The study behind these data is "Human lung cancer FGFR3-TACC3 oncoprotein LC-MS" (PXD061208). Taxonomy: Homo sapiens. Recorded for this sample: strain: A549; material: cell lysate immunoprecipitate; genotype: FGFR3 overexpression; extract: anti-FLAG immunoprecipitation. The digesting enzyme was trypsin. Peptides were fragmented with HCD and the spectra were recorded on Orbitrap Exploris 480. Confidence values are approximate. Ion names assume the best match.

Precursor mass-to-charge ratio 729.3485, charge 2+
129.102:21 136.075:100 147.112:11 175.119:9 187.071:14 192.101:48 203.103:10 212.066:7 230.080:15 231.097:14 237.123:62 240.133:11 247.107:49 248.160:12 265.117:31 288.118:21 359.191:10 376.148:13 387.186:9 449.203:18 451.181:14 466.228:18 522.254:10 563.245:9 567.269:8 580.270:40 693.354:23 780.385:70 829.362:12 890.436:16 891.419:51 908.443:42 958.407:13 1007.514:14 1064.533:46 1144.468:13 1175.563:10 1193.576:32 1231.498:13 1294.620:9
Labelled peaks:
y1: 147.112
y2: 248.160
y3: 466.228
y4: 580.270
y5: 693.354
y6: 780.385
y7: 908.443
y8: 1007.514
y9: 1064.533
y10: 1193.576
y11: 1294.620
b2: 265.117
b4: 451.181
y1-H2O: 129.102
y3-NH3: 449.203
y4-NH3: 563.245
y7-H2O: 890.436
y7-NH3: 891.419
y10-H2O: 1175.563
b2-H2O: 247.107
b3-H2O: 376.148
a2: 237.123
int. EG: 187.071
int. TE-CO: 203.103
int. TE: 231.097
int. TEG: 288.118
int. TEGV: 387.186
Y immonium: 136.075
Potential peptides: {"YTEGVQSLNW(+31.99)TK": "fairly confident"}
Mods: dioxidation on W10; Formula: C64H96N16O23; Share of listed intensity explained: 82%; Cleavages seen: 11 of 11; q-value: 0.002; Taxon: Homo sapiens; Measured neutral mass: 1456.682 Da; Residues the ladder does not order: none